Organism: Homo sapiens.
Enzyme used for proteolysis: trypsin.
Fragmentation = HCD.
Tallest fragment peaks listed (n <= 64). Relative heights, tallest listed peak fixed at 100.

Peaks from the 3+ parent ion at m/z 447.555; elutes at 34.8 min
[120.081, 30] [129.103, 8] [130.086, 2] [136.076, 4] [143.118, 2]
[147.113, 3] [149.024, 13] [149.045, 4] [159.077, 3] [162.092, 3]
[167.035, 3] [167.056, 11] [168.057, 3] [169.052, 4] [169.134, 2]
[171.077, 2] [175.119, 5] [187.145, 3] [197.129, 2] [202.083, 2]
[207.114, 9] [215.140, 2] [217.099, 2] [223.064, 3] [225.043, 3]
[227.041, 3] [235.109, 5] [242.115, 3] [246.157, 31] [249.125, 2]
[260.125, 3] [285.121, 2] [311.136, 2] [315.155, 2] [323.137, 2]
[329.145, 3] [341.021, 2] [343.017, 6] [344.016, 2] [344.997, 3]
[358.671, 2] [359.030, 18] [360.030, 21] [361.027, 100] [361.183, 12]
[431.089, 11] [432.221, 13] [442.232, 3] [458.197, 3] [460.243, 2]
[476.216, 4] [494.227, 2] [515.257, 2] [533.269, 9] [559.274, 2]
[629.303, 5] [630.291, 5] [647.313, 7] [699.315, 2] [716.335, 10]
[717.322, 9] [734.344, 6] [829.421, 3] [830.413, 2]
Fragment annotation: 175.12 = y1 +R, 246.16 = y2 +A, 361.18 = y3 +D, 432.22 = y4 +A, 533.27 = y5 +T, 647.31 = y6 +N, 734.34 = y7 +S, 235.11 = b2 +FS, 494.23 = b5 +TGT, 515.26 = y5-H2O, 629.30 = y6-H2O, 630.29 = y6-NH3, 315.16 = y6-H2O 2+, 716.34 = y7-H2O, 717.32 = y7-NH3, 358.67 = y7-H2O 2+, 829.42 = y8-H2O, 217.10 = b2-H2O, 476.22 = b5-H2O, 207.11 = a2, 242.12 = int(TGT-H2O), 260.13 = int(TGT), 120.08 = immonium F
Ranked matches:
#1 FSTGTLSNTADAR	secure, 99%
PTMs: none
Elemental formula: C55H89N17O22
Monoisotopic mass: 1339.6368 Da
Share of listed intensity explained: 40%
Residues whose order the peaks leave open: F1-S2, T3-T5